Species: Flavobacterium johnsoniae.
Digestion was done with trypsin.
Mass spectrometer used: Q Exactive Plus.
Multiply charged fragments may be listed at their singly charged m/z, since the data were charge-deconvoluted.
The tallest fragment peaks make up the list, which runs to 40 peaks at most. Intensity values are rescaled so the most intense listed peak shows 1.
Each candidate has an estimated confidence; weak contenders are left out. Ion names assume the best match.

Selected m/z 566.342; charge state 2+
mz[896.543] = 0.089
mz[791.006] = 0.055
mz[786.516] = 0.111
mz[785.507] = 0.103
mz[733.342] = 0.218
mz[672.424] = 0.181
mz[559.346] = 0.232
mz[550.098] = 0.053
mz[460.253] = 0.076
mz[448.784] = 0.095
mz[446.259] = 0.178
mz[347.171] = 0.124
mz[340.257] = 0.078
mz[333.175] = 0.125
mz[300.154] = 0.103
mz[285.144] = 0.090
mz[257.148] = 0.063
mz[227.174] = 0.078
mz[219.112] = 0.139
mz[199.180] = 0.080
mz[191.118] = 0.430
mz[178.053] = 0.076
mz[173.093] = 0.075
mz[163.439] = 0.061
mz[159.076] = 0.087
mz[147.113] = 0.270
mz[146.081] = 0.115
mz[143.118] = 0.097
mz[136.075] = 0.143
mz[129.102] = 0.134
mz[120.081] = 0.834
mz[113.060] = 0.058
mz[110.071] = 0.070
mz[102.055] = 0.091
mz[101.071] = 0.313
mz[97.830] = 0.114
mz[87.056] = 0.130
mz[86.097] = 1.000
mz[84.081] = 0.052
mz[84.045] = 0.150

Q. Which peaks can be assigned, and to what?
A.
- 86.097: Imm-L/I
- 120.081: Imm-F
- 191.118: a2
- 101.071: Imm-Q
- 147.113: y1
- 559.346: y4
- 672.424: y5
- 446.259: y3
- 84.045: Imm-Q-NH3
- 219.112: b2
- 129.102: y1-H2O
- 333.175: y2
- 347.171: b3
- 785.507: y6
- 300.154: int LE[Carbamidomethyl]
- 896.543: y7-NH3
- 199.180: int LL-CO
- 340.257: int LLL
- 227.174: int LL
- 460.253: b4
- 84.081: Imm-K-NH3

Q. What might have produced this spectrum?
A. AFQLLLLE[Carbamidomethyl]K - very likely

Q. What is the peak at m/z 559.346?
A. m/z 559.346 is due to y4, that is, the last 4 residues (LLEK), charge 1+.

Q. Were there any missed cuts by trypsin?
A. It has none.

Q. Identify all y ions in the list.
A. y1, y2, y3, y4, y5 and y6.

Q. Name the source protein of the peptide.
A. Flotillin (SAMN05444388_10855, A0A1M5R9L7), residues 412 to 420.